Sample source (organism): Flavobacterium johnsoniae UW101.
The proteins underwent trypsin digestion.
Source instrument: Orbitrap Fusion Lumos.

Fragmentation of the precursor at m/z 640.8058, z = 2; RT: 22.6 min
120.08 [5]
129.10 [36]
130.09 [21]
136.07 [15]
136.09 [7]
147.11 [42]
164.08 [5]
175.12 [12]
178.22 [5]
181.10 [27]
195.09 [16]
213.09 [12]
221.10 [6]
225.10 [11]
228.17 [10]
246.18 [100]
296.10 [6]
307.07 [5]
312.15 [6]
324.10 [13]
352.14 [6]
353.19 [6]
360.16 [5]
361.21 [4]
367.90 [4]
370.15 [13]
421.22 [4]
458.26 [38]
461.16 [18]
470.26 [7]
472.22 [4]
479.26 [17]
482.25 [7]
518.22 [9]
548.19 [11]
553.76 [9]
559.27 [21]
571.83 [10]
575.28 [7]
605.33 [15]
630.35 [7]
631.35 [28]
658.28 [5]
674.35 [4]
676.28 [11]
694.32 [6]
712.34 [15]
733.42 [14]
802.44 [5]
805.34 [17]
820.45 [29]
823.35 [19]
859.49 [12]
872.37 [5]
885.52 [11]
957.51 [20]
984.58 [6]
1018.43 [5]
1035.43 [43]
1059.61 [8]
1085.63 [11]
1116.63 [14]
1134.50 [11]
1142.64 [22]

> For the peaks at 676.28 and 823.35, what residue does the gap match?
The peaks are 147.07 apart, matching phenylalanine (F) with residue mass 147.07.

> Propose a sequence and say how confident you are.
{"YC[Carbamidomethyl]HSKFPDVK": "99%"}

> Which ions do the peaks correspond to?
m/z 147.11: y1 +K
m/z 246.18: y2 +V
m/z 361.21: y3 +D
m/z 458.26: y4 +P
m/z 605.33: y5 +F
m/z 733.42: y6 +K
m/z 820.45: y7 +S
m/z 957.51: y8 +H
m/z 479.26: y8 2+
m/z 559.27: y9 2+ +C[Carbamidomethyl]
m/z 324.10: b2 +YC[Carbamidomethyl]
m/z 461.16: b3 +H
m/z 548.19: b4 +S
m/z 676.28: b5 +K
m/z 823.35: b6 +F
m/z 1035.43: b8 +PD
m/z 518.22: b8 2+
m/z 1134.50: b9 +V
m/z 129.10: y1-H2O
m/z 130.09: y1-NH3
m/z 228.17: y2-H2O
m/z 802.44: y7-H2O
m/z 470.26: y8-H2O 2+
m/z 658.28: b5-H2O
m/z 805.34: b6-H2O
m/z 296.10: a2
m/z 213.09: int. PD
m/z 225.10: int. HS
m/z 312.15: int. PDV
m/z 353.19: int. HSK
m/z 360.16: int. FPD
m/z 120.08: imm(F)
m/z 136.07: imm(Y)

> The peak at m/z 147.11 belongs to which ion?
Ion y1 is the peak at m/z 147.11: the last residue (K), charge 1+.

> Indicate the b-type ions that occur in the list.
b2, b3, b4, b5, b6, b8 and b9.

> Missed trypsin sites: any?
Total missed: 1 (after K5).